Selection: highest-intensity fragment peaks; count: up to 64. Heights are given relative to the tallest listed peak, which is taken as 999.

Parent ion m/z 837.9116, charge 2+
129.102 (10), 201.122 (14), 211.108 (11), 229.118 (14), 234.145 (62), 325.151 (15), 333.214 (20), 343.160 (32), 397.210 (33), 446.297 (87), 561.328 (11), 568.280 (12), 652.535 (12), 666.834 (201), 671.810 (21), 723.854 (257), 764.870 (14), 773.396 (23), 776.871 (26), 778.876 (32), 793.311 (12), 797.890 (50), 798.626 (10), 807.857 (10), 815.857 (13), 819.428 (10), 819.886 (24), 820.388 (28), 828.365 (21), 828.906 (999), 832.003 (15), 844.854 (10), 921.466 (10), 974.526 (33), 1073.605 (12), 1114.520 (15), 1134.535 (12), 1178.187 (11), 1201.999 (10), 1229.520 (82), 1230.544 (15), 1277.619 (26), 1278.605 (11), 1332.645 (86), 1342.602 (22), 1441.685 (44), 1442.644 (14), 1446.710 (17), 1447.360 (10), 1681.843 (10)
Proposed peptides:
- EVNPTC[Carbamidomethyl]HLYDLVSK (99%)
Chemical formula: C73H115N19O24S; Matched intensity: 82%; Bonds covered: 9 of 13; Observed mass: 1673.809 Da; Order not shown by the fragments: P4-C6, H7-Y9
Peak annotations: [(129.102, "y1-H2O"), (201.122, "a2"), (211.108, "b2-H2O"), (229.118, "b2"), (234.145, "y2"), (325.151, "b3-H2O"), (333.214, "y3"), (343.160, "b3"), (446.297, "y4"), (561.328, "y5"), (666.834, "y11++"), (671.810, "b11++"), (723.854, "y12++"), (764.870, "b13++"), (773.396, "y13++"), (828.906, "p-H2O++"), (974.526, "y8"), (1114.520, "b9"), (1229.520, "b10"), (1332.645, "y11"), (1342.602, "b11"), (1441.685, "b12"), (1446.710, "y12")]

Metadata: Conditions of this sample: run type: standard. The experiment used HCD for fragmentation. Origin: chemical peptide synthesis.